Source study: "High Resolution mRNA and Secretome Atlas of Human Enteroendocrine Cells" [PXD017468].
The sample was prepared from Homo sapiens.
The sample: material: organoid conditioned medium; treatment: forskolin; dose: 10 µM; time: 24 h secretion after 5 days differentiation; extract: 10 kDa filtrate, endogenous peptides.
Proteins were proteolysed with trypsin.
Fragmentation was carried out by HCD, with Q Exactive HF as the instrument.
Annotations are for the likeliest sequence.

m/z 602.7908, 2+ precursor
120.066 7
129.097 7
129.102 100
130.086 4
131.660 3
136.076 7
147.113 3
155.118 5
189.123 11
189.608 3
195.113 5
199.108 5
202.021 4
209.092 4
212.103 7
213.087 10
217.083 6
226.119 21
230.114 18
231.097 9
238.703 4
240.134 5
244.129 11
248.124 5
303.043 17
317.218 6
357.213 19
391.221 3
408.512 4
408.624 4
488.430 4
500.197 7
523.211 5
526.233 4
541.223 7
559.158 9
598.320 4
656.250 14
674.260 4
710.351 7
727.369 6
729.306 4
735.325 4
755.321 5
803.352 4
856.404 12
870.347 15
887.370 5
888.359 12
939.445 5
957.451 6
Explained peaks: 120.07 [y1+ +T]; 248.12 [y2+ +Q]; 357.21 [b3+ +KLD]; 598.32 [b6+ +PGS]; 856.40 [b8+ +EE]; 957.45 [b9+ +T]; 230.11 [y2-H2O+]; 231.10 [y2-NH3+]; 939.45 [b9-H2O+]
ID: KLDPGSEETQT
How sure: very strong, 99%
Calculated mass: 1203.5619 Da
Mass error: +4.3 ppm
Intensity explained: 18%
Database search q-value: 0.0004
Source protein: Elongation factor 1-gamma (EEF1G, P26641)
Measured neutral mass: 1203.567 Da
Specificity: one end was not made by the enzyme
Order not shown by the fragments: K1-D3, P4-S6